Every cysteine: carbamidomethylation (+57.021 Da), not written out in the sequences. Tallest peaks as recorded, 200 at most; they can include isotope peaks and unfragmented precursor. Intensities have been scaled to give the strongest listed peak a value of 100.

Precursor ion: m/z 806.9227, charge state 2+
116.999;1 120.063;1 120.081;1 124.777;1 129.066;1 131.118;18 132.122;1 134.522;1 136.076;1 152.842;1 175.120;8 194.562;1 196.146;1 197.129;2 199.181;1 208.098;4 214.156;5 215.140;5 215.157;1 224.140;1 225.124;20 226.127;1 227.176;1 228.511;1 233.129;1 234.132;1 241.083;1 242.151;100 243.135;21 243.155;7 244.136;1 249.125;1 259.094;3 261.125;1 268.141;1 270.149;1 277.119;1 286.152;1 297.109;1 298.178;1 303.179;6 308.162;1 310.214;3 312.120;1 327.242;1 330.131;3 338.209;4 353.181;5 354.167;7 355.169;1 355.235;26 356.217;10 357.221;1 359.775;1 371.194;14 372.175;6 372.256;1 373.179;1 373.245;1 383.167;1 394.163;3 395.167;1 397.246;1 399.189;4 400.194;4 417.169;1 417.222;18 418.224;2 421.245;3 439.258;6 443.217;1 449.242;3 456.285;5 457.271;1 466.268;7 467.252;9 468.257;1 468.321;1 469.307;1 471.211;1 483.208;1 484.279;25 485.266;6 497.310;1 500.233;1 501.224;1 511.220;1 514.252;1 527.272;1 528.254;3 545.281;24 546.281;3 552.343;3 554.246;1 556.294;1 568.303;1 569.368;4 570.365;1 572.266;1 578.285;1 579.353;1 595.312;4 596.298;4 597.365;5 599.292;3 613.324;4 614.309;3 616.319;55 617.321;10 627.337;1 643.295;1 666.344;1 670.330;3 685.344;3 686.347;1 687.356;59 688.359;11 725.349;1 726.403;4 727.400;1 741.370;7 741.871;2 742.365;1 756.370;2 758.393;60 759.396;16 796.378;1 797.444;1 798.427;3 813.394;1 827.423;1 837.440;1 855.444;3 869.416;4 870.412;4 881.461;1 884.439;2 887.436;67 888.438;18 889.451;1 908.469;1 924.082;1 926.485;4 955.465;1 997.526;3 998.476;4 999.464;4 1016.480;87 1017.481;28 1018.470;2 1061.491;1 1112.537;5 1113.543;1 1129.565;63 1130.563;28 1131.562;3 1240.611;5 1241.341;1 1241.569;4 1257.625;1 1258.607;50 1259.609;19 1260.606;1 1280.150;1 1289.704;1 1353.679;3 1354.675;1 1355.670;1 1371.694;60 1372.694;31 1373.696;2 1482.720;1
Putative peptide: LQLQ(+0.98)LEEAAAQNQR - secure, 99%
Source protein: RUN domain-containing protein 3A (RUNDC3A, Q59EK9); Residues: 289-302; Residues whose order the peaks leave open: L1-Q2
Ions assigned:
175.120  y1
214.156  a2
215.140  internal LQ(+0.98)-CO
215.157  a2 iso1
224.140  b2-H2O
225.124  b2-NH3
226.127  b2-NH3 iso1
241.083  internal EE-H2O
242.151  b2
243.135  internal LQ(+0.98)
243.155  b2 iso1
244.136  internal LQ(+0.98) iso1
259.094  internal EE
286.152  y2-NH3
303.179  y2
312.120  internal EEA-H2O
327.242  a3
330.131  internal EEA
338.209  b3-NH3
354.167  internal Q(+0.98)LE-H2O
355.169  internal Q(+0.98)LE-H2O iso1
355.235  b3
356.217  internal LQ(+0.98)L
357.221  internal LQ(+0.98)L iso1
371.194  internal QLQ(+0.98)
372.175  internal Q(+0.98)LE
373.179  internal Q(+0.98)LE iso1
417.222  y3
418.224  y3 iso1
443.217  internal LEEA
456.285  a4
466.268  b4-H2O
467.252  b4-NH3
468.257  b4-NH3 iso1
484.279  b4
485.266  internal LQ(+0.98)LE
500.233  y9-NH3^2
501.224  internal Q(+0.98)LEE
527.272  y4-H2O
528.254  y4-NH3
545.281  y4
546.281  y4 iso1
569.368  a5
579.353  b5-H2O
597.365  b5
599.292  y5-NH3
616.319  y5
617.321  y5 iso1
670.330  y6-NH3
687.356  y6
688.359  y6 iso1
726.403  b6
727.400  b6 iso1
741.370  y7-NH3
758.393  y7
759.396  y7 iso1
837.440  b7-H2O
855.444  b7
887.436  y8
888.438  y8 iso1
908.469  b8-H2O
926.485  b8
997.526  b9
998.476  y9-H2O
1016.480  y9
1017.481  y9 iso1
1112.537  y10-NH3
1113.543  y10-NH3 iso1
1129.565  y10
1130.563  y10 iso1
1131.562  y10 iso2
1241.569  y11-NH3
1258.607  y11
1259.609  y11 iso1
1260.606  y11 iso2
1353.679  y12-H2O
1354.675  y12-H2O iso1
1355.670  y12-H2O iso2
1371.694  y12
1372.694  y12 iso1
1373.696  y12 iso2
1482.720  y13-NH3

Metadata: The origin of the sample is Homo sapiens. Proteolysis was carried out with trypsin. Fragmentation = HCD.